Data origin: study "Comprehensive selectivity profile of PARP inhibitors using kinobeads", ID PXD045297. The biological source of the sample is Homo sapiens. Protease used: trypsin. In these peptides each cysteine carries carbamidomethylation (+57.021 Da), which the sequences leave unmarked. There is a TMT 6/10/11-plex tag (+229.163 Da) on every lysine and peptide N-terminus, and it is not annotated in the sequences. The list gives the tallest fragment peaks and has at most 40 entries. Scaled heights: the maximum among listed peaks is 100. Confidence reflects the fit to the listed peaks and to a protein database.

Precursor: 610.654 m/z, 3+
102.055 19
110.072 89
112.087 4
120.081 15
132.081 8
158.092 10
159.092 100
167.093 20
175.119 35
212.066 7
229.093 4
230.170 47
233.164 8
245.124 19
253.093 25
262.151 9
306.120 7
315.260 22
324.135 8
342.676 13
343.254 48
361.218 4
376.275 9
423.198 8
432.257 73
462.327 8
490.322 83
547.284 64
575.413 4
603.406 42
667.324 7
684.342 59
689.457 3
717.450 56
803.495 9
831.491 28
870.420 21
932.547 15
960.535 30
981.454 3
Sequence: IFINNEWHDAVSR
Confidence in the match: 99%
Alternatives: none
Mods: only the fixed ones
Molecular formula: C80[13C]4H125N22[15N]O23
Matched intensity: 91%
Backbone bonds with an ion: 12 of 12
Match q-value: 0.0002
Organism: Homo sapiens
Cleavage: one end was not made by the enzyme
Order not shown by the fragments: none
Fragment assignments: y1 at 175.119, y2 at 262.151, y3 at 361.218, y4 at 432.257, y5 at 547.284, y6 at 684.342, y6++ at 342.676, y7 at 870.420, b1 at 343.254, b2 at 490.322, b3 at 603.406, b4 at 717.450, b5 at 831.491, b6 at 960.535, y1-NH3 at 158.092, y2-NH3 at 245.124, y8-H2O at 981.454, a1 at 315.260, a2 at 462.327, a3 at 575.413, a4 at 689.457, a5 at 803.495, int NN at 229.093, int HD at 253.093, int HDAV at 423.198, immonium E at 102.055, immonium H at 110.072, immonium R-NH3 at 112.087, immonium F at 120.081, immonium W at 159.092, whole tag at 230.170